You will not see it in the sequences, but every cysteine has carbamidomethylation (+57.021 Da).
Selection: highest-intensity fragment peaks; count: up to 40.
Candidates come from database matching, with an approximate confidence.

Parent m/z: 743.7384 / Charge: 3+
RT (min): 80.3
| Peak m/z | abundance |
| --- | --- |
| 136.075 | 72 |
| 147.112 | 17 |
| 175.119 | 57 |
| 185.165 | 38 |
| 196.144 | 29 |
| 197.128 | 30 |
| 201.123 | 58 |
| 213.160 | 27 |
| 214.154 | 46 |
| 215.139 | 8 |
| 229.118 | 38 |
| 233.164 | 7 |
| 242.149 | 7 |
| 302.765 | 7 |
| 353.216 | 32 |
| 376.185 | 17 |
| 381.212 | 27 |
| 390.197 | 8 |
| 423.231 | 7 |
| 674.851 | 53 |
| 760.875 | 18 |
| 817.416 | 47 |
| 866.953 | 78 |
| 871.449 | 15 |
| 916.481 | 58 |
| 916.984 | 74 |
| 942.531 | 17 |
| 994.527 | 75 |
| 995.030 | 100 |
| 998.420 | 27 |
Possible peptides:
1. QIGVVVLGDFAGIDEGQTVRR	fairly high, 90%
Modifications: none
Calculated mass: 2228.1913 Da
Matched intensity: 74%
Backbone bonds with an ion: 8 of 20
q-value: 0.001
Precursor neutral mass: 2228.193 Da
Order taken from the database: Q1-I2, G3-V4, G8-D9, F10-D14, E15-R20
Matched peaks: y19++ iso1 (995.030), y16++ (866.953), y19++ (994.527), y17++ iso1 (916.984), y17++ (916.481), TV internal (201.123), y1+ (175.119), y12++ (674.851), y15++ (817.416), a2+ (214.154), VL-CO internal (185.165), ID internal (229.118), b4-NH3+ (381.212), VL internal (213.160), y14++ (760.875), b2+ (242.149), y7++ (423.231)

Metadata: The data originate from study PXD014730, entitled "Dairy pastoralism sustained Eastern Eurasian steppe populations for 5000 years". Recorded for this sample: organism: Homo sapiens (ancient); material: dental calculus; extract: demineralized, SP3 protein extraction. Digestion: trypsin. Measured on Q Exactive.